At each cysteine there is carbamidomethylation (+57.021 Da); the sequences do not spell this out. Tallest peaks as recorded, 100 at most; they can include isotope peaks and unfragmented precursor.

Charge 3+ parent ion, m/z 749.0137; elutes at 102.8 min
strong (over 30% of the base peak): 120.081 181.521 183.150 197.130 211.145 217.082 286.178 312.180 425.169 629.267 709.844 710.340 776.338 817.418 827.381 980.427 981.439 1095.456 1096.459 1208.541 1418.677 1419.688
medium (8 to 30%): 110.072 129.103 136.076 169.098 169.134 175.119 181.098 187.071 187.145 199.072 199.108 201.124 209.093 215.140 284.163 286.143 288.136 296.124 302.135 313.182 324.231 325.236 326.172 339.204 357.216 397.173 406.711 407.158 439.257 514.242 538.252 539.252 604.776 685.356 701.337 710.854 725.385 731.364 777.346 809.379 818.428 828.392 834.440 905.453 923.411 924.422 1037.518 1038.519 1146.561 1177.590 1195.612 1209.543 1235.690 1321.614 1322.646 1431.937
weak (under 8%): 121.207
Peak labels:
y1	175.119
y2	312.180
y4	514.242
y5	629.267
y6	776.338
y7	923.411
y8	980.427
y9	1095.456
y10	1208.541
y10(2+)	604.776
y11	1321.614
y12	1418.677
y12(2+)	709.844
b8	827.381
b10	1037.518
b13	1322.646
y12-17(2+)	701.337
b2-18	209.093
b3-18	296.124
b4-18	425.169
b5-18	538.252
b8-18	809.379
a2	199.108
a3	286.143
VP-28 internal	169.134
PL-28 internal	183.150
VP internal	197.130
SE-18 internal	199.072
PL internal	211.145
SE internal	217.082
PLI internal	324.231
PLID internal	439.257
immonium H	110.072
immonium F	120.081
y2+i	313.182
b5-18+i	539.252
y12(2+)+i	710.340
y6+i	777.346
b8+i	828.392
y8+i	981.439
b10+i	1038.519
y9+i	1096.459
y10+i	1209.543
y12+i	1419.688
Best match: EPSEIDGVPLIDGFFDSDHR - 0.90
Error: -6.3 ppm
Backbone bonds with an ion: 11 of 19
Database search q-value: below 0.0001
Protein match: Bacterial alpha-2-macroglobulin MG10 domain-containing protein (TGME49_288000, S8EWM8)
Protein positions: 2663-2682
Taxon: Toxoplasma gondii

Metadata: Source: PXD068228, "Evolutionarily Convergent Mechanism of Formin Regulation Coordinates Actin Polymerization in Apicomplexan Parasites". Organism of origin: Toxoplasma gondii ME49. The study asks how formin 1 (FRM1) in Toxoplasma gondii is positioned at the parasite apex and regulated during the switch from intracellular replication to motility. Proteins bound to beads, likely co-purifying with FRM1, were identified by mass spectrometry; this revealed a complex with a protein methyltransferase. Sample details: strain: ME49; extract: in-gel tryptic digest. Protease used: trypsin. Run on Orbitrap Eclipse.